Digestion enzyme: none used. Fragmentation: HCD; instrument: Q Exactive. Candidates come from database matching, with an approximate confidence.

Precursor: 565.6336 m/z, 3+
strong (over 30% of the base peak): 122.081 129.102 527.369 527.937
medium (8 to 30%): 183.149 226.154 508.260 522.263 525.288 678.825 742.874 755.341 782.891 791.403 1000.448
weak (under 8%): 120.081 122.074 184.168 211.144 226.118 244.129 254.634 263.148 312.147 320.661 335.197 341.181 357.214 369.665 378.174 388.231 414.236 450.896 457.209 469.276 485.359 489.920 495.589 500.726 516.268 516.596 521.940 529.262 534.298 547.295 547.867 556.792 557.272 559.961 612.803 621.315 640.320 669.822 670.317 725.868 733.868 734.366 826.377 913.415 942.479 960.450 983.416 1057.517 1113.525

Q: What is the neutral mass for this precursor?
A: Neutral mass: 1693.879 Da; formula: (m/z − 1.00728) × 3.

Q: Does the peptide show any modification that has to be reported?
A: The answer is no.

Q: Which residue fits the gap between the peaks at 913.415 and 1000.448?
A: A difference of 87.033 is observed; it matches serine (S), residue mass 87.032.

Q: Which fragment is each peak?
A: 183.15 is a2 | 211.14 is b2 | 254.63 is y4-17(2+) | 263.15 is y4(2+) | 312.15 is y5-17(2+) | 320.66 is y5(2+) | 341.18 is int(PKD) | 357.21 is int(DKL) | 369.67 is y6-17(2+) | 378.17 is y6(2+) | 388.23 is y3 | 457.21 is y8(2+) | 469.28 is int(PKDK) | 495.59 is y13(3+) | 500.73 is y9(2+) | 508.26 is y4-17 | 525.29 is y4 | 527.94 is y14(3+) | 557.27 is y10(2+) | 559.96 is precursor-17(3+) | 612.80 is y11-17(2+) | 621.32 is y11(2+) | 640.32 is y5 | 669.82 is y12-18(2+) | 670.32 is y12-17(2+) | 678.83 is y12(2+) | 733.87 is y13-18(2+) | 734.37 is y13-17(2+) | 742.87 is y13(2+) | 755.34 is y6 | 782.89 is y14-17(2+) | 791.40 is y14(2+) | 826.38 is y7 | 913.42 is y8 | 983.42 is y9-17 | 1000.45 is y9 | 1113.53 is y10

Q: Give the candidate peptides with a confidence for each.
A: LPKDKLSSADDHRVN
Match confidence: near certain, 99%
Could also be: none found